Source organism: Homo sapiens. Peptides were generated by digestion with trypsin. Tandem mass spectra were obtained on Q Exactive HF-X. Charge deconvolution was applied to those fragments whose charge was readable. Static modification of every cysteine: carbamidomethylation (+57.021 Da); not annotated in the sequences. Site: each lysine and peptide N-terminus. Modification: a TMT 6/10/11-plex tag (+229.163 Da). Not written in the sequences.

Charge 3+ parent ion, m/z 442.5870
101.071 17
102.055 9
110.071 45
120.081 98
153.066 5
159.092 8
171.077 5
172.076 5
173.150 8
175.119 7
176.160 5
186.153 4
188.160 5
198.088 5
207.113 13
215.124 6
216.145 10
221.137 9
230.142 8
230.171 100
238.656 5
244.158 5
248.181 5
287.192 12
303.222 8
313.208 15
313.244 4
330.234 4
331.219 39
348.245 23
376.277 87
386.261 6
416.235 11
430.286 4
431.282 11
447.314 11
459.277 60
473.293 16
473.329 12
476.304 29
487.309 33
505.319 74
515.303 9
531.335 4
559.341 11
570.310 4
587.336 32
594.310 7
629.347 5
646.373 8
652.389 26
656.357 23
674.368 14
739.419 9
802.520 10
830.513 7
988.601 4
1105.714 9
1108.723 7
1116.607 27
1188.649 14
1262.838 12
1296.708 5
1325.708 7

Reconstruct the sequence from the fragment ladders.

The precursor sits at m/z 442.5870 with charge 3+, so the neutral mass is 1324.739 Da.

Stepping through the y ions from the C-terminus, beginning from water plus a proton (19.018):
y1 376.277: +357.259 = K(+229.16)
y2 505.319: +129.042 = E
y3 652.389: +147.070 = F
y4 739.419: +87.030 = S
From the last y ion up to MH+: 586.33 = an unread stretch

Starting from a proton (1.007), the b series reads from the N-terminus:
b1 331.219: +330.212 = T with the terminal +229.16
b2 459.277: +128.058 = Q
b3 587.336: +128.059 = Q
b4 674.368: +87.032 = S
Difference between MH+ less water and the last b ion: 633.37 = an unread stretch

The matched peptide reads TQQSFEK and has a calculated mass of 1324.739 Da.

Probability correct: 0.99
Peak identities: 101.071 is imm Q; 102.055 is imm E; 120.081 is imm F; 230.171 is whole tag; 244.158 is y2-H2O^2; 303.222 is a1; 331.219 is b1; 376.277 is y1; 431.282 is a2; 459.277 is b2; 487.309 is y2-H2O; 505.319 is y2; 559.341 is a3; 570.310 is b3-NH3; 587.336 is b3; 646.373 is a4; 652.389 is y3; 656.357 is b4-H2O; 674.368 is b4; 739.419 is y4